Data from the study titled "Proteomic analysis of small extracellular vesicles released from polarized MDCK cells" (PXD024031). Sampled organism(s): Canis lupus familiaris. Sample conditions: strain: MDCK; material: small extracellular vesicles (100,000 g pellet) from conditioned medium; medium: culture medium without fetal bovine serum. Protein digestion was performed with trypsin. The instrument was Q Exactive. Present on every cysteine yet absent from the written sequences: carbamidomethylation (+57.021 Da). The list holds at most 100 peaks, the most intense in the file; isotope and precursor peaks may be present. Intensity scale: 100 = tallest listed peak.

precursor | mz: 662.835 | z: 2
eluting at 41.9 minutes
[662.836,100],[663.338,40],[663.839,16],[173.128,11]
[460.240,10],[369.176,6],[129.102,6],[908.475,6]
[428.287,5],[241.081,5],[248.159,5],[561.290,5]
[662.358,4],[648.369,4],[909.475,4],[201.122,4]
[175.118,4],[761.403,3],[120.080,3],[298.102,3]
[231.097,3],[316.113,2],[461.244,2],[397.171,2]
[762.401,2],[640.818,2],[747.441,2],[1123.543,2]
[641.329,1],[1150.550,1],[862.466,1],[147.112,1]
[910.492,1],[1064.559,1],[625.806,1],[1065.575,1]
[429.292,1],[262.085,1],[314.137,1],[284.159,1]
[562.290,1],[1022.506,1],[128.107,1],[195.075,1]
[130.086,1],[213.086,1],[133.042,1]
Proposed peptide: TVTCDVGYPALK as its M+1 isotope
Conf.: secure, 99%
Modified residues: only the fixed ones; Monoisotopic mass: 1322.6540 Da; Bond coverage: 7 of 11; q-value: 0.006; Precursor neutral mass: 1323.655 Da (M+1 peak); Stretches of unproven order: T1-V2, G7-Y8, P9-L11
Identified fragments: 129.10 = y1-H2O+, 130.09 = y1-NH3+, 133.04 = immonium C(cam), 147.11 = y1+, 173.13 = a2+, 201.12 = b2+, 284.16 = b3-H2O+, 428.29 = y4+, 429.29 = y4+ iso1, 648.37 = y6+, 747.44 = y7+, 862.47 = y8+, 1022.51 = y9+, 1123.54 = y10+